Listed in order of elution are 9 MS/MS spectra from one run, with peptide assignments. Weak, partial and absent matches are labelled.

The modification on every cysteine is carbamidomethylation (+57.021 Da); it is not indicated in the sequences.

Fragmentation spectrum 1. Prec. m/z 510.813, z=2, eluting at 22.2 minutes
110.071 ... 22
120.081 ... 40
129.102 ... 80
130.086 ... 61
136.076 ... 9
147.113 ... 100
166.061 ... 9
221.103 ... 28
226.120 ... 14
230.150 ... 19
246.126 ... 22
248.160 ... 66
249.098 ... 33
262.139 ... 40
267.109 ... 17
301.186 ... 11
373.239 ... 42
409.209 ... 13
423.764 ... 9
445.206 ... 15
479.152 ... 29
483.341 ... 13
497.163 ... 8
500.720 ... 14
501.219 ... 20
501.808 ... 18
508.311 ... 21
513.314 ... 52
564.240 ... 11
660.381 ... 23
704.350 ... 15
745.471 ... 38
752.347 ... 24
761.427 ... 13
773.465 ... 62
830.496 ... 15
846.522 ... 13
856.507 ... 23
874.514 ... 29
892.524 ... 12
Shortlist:
1. RKIDFLTK (near certain)
Peaks accounted for: 120.081 imm F | 129.102 y1-H2O | 130.086 y1-NH3 | 147.113 y1 | 230.150 y2-H2O | 248.160 y2 | 501.808 p-H2O++ | 508.311 y4 | 513.314 b4 | 660.381 b5 | 745.471 a6 | 773.465 b6 | 846.522 a7 | 856.507 b7-H2O | 874.514 b7

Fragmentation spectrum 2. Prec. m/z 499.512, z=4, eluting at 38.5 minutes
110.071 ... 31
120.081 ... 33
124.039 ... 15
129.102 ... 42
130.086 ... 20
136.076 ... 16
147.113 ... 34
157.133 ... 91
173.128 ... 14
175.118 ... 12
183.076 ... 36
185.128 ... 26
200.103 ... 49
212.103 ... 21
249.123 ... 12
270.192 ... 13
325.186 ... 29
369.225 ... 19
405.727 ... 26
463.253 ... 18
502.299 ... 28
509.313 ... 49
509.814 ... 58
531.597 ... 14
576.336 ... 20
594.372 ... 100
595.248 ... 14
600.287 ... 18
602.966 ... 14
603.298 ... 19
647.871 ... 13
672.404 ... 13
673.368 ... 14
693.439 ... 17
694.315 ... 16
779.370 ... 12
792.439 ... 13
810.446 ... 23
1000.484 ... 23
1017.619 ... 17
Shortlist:
1. RIPQSTLSEFYPRDSAK (very likely)
Peaks accounted for: 120.081 imm F | 129.102 y1-H2O | 130.086 y1-NH3 | 136.076 imm Y | 147.113 y1 | 175.118 b3-H2O++ | 270.192 b2 | 600.287 y10++ | 673.368 y6
Apparently also in the isolation window: AQFEPNLVPKPPR, 3+, precursor 498.28. Ions: 200.103 b2 | 369.225 y3 | 594.372 y5 | 693.439 y6 | 1017.619 y9

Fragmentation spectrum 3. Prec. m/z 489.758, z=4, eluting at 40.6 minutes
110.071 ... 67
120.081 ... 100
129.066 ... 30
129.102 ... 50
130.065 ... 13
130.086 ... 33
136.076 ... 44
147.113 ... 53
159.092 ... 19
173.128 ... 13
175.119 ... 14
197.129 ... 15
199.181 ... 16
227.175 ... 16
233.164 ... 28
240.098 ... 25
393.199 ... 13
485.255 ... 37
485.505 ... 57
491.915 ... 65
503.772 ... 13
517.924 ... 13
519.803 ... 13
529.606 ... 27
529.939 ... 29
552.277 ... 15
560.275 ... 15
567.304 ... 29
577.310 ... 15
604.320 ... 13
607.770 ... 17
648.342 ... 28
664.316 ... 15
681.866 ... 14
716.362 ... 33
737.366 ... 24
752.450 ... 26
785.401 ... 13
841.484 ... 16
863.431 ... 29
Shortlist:
1. QQLLADRQAFHMEQLK (very likely)
Peaks accounted for: 110.071 imm H | 120.081 imm F | 129.102 y1-H2O | 130.086 y1-NH3 | 147.113 y1 | 199.181 internal-LL-CO | 227.175 internal-LL | 240.098 b2-NH3 | 393.199 y6++ | 485.255 p-H2O++++ | 485.505 p-NH3++++ | 491.915 y12+++ | 503.772 b9-H2O++ | 529.606 y13+++ | 529.939 y13+++ 13C | 567.304 y14+++ | 577.310 b10-H2O++ | 648.342 y5 | 737.366 y12++ | 785.401 y6

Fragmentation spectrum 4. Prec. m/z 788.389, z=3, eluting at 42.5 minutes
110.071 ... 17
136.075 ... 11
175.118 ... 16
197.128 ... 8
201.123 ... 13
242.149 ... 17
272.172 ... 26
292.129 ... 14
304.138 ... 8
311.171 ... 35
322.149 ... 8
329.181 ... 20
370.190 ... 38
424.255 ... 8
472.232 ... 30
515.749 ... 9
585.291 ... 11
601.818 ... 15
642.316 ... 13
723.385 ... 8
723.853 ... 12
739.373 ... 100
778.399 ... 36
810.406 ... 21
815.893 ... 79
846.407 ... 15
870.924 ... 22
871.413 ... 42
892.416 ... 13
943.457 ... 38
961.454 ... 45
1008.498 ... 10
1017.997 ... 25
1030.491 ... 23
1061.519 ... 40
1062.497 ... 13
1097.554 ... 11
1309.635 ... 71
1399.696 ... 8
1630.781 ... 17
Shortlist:
1. GALSLYQPSHPDSSLAPGPSEPR (near certain)
Peaks accounted for: 110.071 imm H | 136.075 imm Y | 175.118 y1 | 201.123 internal-LS | 242.149 b3 | 272.172 y2 | 292.129 internal-YQ | 304.138 internal-PSH-H2O | 311.171 b4-H2O | 322.149 internal-PSH | 329.181 b4 | 370.190 y7++ | 424.255 b5-H2O | 642.316 y6 | 723.853 y14++ | 739.373 y7 | 810.406 y8 | 815.893 y16++ | 870.924 y17-H2O++ | 871.413 y17-NH3++ | 961.454 y18++ | 1017.997 y19++ | 1061.519 y20++ | 1097.554 y11 | 1309.635 y13 | 1630.781 y16

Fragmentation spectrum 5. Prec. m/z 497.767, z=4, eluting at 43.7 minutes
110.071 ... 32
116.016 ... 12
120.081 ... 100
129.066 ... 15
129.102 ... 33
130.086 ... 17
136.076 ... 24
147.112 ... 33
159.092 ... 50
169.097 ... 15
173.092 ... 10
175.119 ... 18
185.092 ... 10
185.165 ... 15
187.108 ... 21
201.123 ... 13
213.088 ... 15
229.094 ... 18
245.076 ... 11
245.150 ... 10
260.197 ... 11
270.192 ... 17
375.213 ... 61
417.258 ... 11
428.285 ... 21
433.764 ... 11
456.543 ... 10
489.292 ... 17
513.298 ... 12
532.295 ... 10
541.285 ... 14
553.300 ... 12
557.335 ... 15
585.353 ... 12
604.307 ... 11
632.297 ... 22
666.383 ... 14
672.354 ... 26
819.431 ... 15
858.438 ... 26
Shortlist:
1. RALETMNFDVINGRPVR (toss-up)
Peaks accounted for: 120.081 imm F | 175.119 y1 | 513.298 y9++ | 553.300 b5-H2O
Apparently also in the isolation window: RAFPCWDEPAIK, 3+, precursor 497.25. Ions: 147.112 y1 | 260.197 y2 | 375.213 b3 | 428.285 y4 | 632.297 b5 | 672.354 y6 | 858.438 y7

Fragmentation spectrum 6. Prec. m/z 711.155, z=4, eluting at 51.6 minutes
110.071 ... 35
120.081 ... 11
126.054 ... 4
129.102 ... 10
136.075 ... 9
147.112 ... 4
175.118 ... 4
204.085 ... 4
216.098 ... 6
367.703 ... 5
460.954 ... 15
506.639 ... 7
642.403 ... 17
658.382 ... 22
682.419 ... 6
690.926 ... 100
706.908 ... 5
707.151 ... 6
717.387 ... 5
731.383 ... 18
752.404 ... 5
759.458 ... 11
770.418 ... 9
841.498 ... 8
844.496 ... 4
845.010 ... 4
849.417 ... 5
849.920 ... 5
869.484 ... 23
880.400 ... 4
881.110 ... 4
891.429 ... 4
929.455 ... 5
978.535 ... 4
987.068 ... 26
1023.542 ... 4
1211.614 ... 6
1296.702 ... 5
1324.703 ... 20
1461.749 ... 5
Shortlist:
1. RLGSPATSVPGMGLHPPGPPLARPILPR (very likely)
Peaks accounted for: 110.071 imm H | 175.118 y1 | 460.954 y13+++ | 506.639 y14+++ | 642.403 y12++ | 658.382 y19+++ | 682.419 y13-NH3++ | 690.926 y13++ | 706.908 p-NH3++++ | 731.383 b15++ | 752.404 b8-H2O | 759.458 y14++ | 770.418 b8 | 844.496 y16++ | 869.484 b9 | 978.535 y19-NH3++ | 987.068 y19++ | 1023.542 b11 | 1211.614 b13 | 1296.702 a14 | 1324.703 b14 | 1461.749 b15

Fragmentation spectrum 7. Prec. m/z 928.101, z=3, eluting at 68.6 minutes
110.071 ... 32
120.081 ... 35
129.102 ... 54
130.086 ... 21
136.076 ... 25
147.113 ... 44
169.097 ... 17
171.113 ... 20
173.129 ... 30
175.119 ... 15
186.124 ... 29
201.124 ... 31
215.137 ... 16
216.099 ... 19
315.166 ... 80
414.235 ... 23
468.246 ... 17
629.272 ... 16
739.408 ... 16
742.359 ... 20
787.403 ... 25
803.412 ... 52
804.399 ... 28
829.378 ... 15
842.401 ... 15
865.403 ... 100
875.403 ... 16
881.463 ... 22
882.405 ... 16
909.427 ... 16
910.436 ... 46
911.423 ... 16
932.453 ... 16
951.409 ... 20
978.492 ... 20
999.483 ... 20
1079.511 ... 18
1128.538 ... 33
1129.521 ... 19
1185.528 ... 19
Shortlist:
1. SINVPEAGLPSDDFTNM(+15.99)LPSQNYEK (very likely)
Peaks accounted for: 120.081 imm F | 129.102 y1-H2O | 130.086 y1-NH3 | 136.076 imm Y | 147.113 y1 | 171.113 internal-GL | 173.129 a2 | 201.124 b2 | 216.099 internal-TN | 315.166 b3 | 414.235 b4 | 468.246 internal-PEAGL | 865.403 y7 | 881.463 b9 | 951.409 y16++ | 978.492 y8

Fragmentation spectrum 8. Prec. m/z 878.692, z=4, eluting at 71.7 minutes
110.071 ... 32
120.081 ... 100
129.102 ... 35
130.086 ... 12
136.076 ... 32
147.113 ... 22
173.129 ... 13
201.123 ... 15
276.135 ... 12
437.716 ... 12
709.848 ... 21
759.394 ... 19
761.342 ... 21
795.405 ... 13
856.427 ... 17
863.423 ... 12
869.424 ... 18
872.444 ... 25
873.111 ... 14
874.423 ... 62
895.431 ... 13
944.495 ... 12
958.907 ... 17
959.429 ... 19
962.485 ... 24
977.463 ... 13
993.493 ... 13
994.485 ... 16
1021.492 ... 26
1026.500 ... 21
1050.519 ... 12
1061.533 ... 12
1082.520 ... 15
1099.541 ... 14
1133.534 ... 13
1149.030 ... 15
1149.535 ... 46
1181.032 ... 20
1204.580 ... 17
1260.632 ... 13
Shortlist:
1. (-17.03)-QILELEERHSAEVAGYQDSIGQLESDLRNTK (toss-up)
Peaks accounted for: 110.071 imm H | 129.102 y1-H2O | 130.086 y1-NH3 | 136.076 imm Y | 147.113 y1 | 709.848 b12++ | 759.394 b13++ | 874.423 p-NH3++++ | 944.495 y8-H2O | 962.485 y8 | 1026.500 b18++ | 1260.632 y11

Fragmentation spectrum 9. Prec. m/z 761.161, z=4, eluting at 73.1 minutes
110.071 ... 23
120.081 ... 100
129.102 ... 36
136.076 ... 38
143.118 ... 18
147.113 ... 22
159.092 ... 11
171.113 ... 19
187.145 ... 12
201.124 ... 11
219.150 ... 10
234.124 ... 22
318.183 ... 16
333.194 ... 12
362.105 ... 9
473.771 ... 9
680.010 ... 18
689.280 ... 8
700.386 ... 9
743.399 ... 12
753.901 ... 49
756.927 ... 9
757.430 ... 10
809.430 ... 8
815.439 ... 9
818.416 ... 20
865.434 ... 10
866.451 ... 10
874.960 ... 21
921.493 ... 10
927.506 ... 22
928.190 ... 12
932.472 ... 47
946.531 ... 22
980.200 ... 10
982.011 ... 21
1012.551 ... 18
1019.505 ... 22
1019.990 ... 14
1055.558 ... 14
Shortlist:
1. NFDEILRVVDSLQLTGTKPVATPVDWK (toss-up)
Peaks accounted for: 120.081 imm F | 129.102 y1-H2O | 147.113 y1 | 159.092 imm W | 234.124 a2 | 333.194 y2 | 700.386 y13++ | 756.927 y14++ | 757.430 y14++ 13C | 927.506 y25+++ | 1012.551 y9 | 1055.558 b19-NH3++

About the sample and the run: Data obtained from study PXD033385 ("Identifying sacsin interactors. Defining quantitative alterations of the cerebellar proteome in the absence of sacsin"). Organisms in this study: Homo sapiens and Mus musculus. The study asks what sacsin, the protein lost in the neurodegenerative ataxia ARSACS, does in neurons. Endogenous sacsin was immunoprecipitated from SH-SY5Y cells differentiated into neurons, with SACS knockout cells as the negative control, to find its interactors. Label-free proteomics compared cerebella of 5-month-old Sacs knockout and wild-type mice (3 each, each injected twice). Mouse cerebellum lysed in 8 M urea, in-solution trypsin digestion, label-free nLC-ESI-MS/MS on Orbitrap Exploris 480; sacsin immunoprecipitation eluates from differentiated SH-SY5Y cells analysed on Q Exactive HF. Sample details: strain: C57BL/6; material: cerebellum; genotype: wild type; extract: whole tissue lysate (8 M urea); method: Orbitrap Exploris 480. Digested with trypsin. Fragmentation: HCD.